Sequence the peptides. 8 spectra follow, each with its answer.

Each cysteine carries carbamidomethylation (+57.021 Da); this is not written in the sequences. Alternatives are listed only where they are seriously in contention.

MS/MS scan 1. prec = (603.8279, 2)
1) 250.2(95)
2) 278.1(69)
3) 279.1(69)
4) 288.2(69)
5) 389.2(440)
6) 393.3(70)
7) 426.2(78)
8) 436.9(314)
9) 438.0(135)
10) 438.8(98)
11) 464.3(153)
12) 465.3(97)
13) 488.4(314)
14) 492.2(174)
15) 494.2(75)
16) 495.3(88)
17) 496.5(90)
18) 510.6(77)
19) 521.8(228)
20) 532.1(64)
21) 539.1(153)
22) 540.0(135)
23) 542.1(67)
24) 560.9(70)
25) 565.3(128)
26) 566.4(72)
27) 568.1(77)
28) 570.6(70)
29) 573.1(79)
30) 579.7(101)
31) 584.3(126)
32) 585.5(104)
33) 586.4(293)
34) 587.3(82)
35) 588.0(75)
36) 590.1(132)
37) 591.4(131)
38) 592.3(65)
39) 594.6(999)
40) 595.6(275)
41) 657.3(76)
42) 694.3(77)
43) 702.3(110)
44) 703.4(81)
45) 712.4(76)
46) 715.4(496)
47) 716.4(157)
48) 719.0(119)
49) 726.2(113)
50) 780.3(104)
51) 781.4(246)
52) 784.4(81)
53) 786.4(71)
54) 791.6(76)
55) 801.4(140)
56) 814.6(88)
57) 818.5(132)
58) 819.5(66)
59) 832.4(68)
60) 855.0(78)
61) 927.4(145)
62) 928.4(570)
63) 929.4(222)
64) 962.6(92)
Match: YDNVNLVTIR (prob. 0.99)
Modified residues: none; Share of listed intensity explained: 45%; Backbone bonds with an ion: 6 of 9; From protein: Isopropylmalate dehydrogenase-like domain-containing protein (KP509_02G017800, A0A8T2V788)
Identified fragments:
precursor-H2O++: 594.6
y8+: 928.4
y6+: 715.4
y3+: 389.2
y4+: 488.4
y8+ iso1: 929.4
b4+: 492.2
y6+ iso1: 716.4
a4+: 464.3
b7-NH3+: 801.4
b7+: 818.5
b6-NH3+: 702.3
y7+: 814.6
b3+: 393.3
b2+: 279.1
y2+: 288.2
b7+ iso1: 819.5

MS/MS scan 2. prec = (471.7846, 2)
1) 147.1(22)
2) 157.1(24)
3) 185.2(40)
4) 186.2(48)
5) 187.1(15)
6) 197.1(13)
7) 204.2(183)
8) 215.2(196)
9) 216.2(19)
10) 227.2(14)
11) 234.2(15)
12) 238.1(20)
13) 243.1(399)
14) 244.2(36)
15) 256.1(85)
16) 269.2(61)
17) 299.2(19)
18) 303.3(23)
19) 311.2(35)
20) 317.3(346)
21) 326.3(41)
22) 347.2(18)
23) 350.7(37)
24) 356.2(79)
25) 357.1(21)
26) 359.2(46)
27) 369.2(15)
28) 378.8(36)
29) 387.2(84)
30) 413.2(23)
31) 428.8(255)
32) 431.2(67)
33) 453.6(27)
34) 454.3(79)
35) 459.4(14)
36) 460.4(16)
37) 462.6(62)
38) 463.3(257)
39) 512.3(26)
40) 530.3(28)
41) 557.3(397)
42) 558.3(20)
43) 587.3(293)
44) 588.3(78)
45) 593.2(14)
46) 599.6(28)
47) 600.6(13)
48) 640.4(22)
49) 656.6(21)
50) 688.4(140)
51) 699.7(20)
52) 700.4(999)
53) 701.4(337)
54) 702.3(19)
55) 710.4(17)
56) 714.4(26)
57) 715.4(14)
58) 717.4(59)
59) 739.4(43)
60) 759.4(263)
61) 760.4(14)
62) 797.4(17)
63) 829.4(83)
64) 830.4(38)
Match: IELGVQVGK (prob. 0.99)
Modified residues: none; Share of listed intensity explained: 52%; Backbone bonds with an ion: 8 of 8; From protein: 20 kDa chaperonin, chloroplastic (KP509_14G038800, A0A8T2T793)
Identified fragments:
y7+: 700.4
b2+: 243.1
y7+ iso1: 701.4
y6+: 587.3
a2+: 215.2
y2+: 204.2
y8+: 829.4
b3+: 356.2
y6+ iso1: 588.3
y4+: 431.2
y2-H2O+: 186.2
b7+: 739.4
y8+ iso1: 830.4
y7++: 350.7
y5+: 530.3
b5+: 512.3
y3+: 303.3
b4+: 413.2
b6+: 640.4
y1+: 147.1
b3+ iso1: 357.1

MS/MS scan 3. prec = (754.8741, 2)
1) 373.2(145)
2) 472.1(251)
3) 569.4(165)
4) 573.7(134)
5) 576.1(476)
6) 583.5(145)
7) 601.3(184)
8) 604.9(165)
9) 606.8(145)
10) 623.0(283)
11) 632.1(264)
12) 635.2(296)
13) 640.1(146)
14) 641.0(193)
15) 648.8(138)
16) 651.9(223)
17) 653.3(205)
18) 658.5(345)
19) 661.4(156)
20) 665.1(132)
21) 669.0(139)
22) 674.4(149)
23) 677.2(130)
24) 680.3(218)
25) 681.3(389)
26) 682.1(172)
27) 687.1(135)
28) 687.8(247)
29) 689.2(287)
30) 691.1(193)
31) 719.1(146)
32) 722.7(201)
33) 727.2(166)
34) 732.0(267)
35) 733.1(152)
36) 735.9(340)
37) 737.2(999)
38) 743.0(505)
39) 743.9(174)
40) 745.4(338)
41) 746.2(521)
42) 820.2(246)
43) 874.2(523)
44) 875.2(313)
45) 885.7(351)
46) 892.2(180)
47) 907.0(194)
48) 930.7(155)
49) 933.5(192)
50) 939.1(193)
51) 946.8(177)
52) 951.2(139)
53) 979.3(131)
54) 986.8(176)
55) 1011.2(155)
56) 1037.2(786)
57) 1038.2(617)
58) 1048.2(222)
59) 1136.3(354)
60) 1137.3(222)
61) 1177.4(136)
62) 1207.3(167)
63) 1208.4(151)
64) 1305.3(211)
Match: GMLAVYNALDEQGK (prob. 0.99)
Modified residues: none; Share of listed intensity explained: 34%; Backbone bonds with an ion: 7 of 13
Identified fragments:
y9+: 1037.2
y9+ iso1: 1038.2
y8+: 874.2
precursor-H2O++: 746.2
y5+: 576.1
y10+: 1136.3
y8+ iso1: 875.2
b6+: 635.2
y6+: 689.2
b5+: 472.1
b8+: 820.2
y10+ iso1: 1137.3
b10+: 1048.2
b9+: 933.5
b11+: 1177.4

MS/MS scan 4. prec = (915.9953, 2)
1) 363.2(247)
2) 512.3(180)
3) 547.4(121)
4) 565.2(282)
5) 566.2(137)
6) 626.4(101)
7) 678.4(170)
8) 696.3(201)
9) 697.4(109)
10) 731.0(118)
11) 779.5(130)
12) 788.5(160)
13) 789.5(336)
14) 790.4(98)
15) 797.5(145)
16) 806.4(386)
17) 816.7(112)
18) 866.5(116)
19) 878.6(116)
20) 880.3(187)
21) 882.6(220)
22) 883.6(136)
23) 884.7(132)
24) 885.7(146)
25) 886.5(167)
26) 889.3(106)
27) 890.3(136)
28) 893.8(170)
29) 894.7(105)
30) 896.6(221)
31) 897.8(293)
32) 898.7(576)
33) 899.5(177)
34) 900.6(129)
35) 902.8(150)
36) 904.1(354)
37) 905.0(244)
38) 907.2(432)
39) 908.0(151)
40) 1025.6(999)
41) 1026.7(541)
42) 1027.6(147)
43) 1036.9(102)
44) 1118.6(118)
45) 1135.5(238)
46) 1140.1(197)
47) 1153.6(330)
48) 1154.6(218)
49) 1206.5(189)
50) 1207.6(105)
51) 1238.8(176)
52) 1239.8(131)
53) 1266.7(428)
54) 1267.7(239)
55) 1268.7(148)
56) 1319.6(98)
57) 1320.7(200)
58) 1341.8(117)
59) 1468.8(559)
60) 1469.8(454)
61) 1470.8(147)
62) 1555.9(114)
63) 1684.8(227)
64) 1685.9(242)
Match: IRLELATLDQISDSEK (prob. 0.99)
Modified residues: none; Share of listed intensity explained: 55%; Backbone bonds with an ion: 10 of 15; From protein: UTP--glucose-1-phosphate uridylyltransferase (KP509_39G026800, A0A8T2PZY5)
Identified fragments:
b9+: 1025.6
b13+: 1468.8
b9+ iso1: 1026.7
b13+ iso1: 1469.8
precursor-H2O++: 907.2
b11+: 1266.7
y7+: 806.4
b10+: 1153.6
y5+: 565.2
y3+: 363.2
b15+ iso1: 1685.9
b11+ iso1: 1267.7
y10+: 1135.5
b15+: 1684.8
b10+ iso1: 1154.6
b6+: 696.3
y11+: 1206.5
b4+: 512.3
b6-H2O+ or y6+: 678.4
y7-H2O+: 788.5
b7+: 797.5
y5+ iso1: 566.2
b7-H2O+: 779.5
y10-NH3+: 1118.6
b14+: 1555.9
b6+ iso1: 697.4
y11+ iso1: 1207.6
y12+: 1319.6

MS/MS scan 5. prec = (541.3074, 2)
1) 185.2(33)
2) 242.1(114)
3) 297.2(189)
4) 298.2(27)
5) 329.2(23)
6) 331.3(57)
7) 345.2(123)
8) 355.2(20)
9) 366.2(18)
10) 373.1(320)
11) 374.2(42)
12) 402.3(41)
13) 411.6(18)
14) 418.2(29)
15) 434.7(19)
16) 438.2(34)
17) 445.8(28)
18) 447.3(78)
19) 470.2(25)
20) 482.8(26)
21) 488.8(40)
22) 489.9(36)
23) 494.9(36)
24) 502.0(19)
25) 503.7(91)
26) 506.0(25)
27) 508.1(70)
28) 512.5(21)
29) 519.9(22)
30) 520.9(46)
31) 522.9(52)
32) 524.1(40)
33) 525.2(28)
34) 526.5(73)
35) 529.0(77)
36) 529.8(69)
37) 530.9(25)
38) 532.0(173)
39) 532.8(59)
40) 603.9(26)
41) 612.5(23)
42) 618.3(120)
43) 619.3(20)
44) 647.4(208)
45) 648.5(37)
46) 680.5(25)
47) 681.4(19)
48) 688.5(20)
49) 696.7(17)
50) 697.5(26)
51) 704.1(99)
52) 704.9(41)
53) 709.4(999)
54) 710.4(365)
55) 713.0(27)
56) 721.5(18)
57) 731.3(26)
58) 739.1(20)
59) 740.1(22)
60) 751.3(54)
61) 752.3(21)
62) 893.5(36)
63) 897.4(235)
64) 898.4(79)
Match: ALGMPPLAPSK (prob. 0.99)
Modified residues: none; Share of listed intensity explained: 56%; Backbone bonds with an ion: 6 of 10; From protein: Uncharacterized protein (KP509_12G059200, A0A8T2TSL6)
Identified fragments:
y7+: 709.4
y7+ iso1: 710.4
b4+: 373.1
y9+: 897.4
precursor-H2O++: 532.0
a4+: 345.2
b3+: 242.1
y9+ iso1: 898.4
y3+: 331.3
b8+: 751.3
b4+ iso1: 374.2
y4+: 402.3
b2+: 185.2
b7+: 680.5
b5+: 470.2
b8+ iso1: 752.3

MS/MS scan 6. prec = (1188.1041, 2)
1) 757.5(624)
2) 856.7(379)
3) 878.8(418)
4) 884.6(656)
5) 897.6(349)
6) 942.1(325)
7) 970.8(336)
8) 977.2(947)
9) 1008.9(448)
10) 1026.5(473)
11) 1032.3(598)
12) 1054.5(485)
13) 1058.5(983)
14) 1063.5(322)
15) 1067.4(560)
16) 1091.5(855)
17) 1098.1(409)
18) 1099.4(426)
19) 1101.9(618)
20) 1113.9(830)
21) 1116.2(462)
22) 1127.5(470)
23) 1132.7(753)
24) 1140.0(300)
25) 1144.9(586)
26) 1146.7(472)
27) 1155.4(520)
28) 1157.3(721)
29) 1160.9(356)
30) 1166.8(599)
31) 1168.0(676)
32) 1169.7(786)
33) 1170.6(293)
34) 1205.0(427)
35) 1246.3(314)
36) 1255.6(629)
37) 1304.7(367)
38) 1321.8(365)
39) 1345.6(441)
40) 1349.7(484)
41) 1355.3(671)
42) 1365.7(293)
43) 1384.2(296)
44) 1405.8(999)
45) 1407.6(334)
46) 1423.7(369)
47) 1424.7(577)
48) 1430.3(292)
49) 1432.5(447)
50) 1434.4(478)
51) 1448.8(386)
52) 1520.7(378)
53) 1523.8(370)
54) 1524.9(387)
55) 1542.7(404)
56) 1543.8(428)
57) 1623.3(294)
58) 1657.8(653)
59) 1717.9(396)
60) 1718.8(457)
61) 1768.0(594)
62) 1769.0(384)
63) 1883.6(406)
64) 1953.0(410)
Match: STAYPVVDHTYDAVVVGAGGAGLR (prob. 0.99)
Modified residues: none; Share of listed intensity explained: 22%; Backbone bonds with an ion: 9 of 23; From protein: Succinate dehydrogenase [ubiquinone] flavoprotein subunit, mitochondrial (KP509_28G019200, A0A8T2RCQ0)
Identified fragments:
y15+: 1405.8
y20++: 977.2
y17+: 1657.8
y9+: 757.5
b12+: 1349.7
y12+: 1026.5
b16+ iso1: 1718.8
y16+ iso1: 1543.8
y20+: 1953.0
y16+: 1542.7
b16+: 1717.9
y10+: 856.7
y14+: 1304.7

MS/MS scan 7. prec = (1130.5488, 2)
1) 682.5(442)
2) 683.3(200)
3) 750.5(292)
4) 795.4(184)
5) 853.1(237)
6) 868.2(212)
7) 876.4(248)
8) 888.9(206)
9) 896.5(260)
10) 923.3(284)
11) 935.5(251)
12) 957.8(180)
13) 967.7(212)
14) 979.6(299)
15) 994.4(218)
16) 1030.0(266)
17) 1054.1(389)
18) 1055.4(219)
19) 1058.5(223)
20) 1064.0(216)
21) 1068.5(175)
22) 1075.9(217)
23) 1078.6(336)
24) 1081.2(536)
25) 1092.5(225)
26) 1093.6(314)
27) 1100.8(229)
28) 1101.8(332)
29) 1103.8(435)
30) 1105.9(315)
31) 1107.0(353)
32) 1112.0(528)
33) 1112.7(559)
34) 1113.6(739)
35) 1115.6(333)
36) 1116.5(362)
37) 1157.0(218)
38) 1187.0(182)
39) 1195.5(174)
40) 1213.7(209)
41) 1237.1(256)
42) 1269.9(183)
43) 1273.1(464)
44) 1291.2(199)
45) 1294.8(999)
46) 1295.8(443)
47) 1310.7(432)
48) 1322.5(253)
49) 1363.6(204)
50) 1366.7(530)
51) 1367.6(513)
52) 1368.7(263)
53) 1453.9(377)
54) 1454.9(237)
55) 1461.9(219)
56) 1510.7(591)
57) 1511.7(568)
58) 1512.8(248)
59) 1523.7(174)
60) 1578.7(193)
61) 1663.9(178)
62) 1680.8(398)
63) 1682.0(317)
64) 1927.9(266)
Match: DGMYLGLGSGPASSTAISYVGEK (prob. 0.90)
Modified residues: none; Share of listed intensity explained: 29%; Backbone bonds with an ion: 8 of 22; From protein: ribose-5-phosphate isomerase (KP509_02G052600, A0A8T2V8X2)
Identified fragments:
y16+: 1510.7
y16+ iso1: 1511.7
y14+: 1366.7
y14+ iso1: 1367.6
y6+: 682.5
y18+: 1680.8
y15+: 1453.9
y18+ iso1: 1682.0
b7+: 750.5
b20+: 1927.9
b9-H2O+: 876.4
y15+ iso1: 1454.9
y9+: 967.7
y6+ iso1: 683.3
b17+: 1578.7
y7+: 795.4
y18-NH3+: 1663.9
y12-NH3+: 1195.5

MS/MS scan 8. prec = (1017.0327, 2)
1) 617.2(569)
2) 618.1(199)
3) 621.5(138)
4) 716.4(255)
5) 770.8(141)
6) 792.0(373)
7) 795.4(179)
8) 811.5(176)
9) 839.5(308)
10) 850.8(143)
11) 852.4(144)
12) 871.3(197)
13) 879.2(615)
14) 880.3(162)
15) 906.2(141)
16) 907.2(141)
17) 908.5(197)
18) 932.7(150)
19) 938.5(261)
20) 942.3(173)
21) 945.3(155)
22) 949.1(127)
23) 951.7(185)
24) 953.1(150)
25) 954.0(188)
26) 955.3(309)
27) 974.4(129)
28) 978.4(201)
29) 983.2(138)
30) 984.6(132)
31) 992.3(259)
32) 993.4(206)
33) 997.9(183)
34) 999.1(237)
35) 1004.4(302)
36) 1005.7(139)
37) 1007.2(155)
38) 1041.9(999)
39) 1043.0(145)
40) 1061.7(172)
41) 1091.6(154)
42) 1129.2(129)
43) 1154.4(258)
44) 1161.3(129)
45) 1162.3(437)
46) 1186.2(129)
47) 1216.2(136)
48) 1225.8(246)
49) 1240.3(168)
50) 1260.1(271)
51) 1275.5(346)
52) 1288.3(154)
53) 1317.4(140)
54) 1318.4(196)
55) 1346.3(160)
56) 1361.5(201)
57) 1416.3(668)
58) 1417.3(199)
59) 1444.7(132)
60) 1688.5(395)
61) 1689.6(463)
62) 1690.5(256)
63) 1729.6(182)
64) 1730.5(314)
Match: SEKPTSQLGLIYVPTDER (prob. 0.99)
Modified residues: none; Share of listed intensity explained: 36%; Backbone bonds with an ion: 8 of 17; From protein: Lipoxygenase (KP509_04G079300, A0A8T2UUN2)
Identified fragments:
b13+: 1416.3
y7+: 879.2
y5+: 617.2
y15+ iso1: 1689.6
y10+: 1162.3
y15+: 1688.5
y11+: 1275.5
y8+: 992.3
b11+: 1154.4
y8+ iso1: 993.4
y5+ iso1: 618.1
b13+ iso1: 1417.3
b8+: 871.3
b16+: 1729.6
y7+ iso1: 880.3
b12+: 1317.4
y8-H2O+: 974.4

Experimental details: The sample under study is from Ceratopteris richardii. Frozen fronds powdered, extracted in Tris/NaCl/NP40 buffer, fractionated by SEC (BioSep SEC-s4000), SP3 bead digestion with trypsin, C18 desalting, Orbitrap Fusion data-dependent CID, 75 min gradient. The digestion used trypsin. Data acquired on Orbitrap Fusion. Fragment tolerance: 0.5 m/z.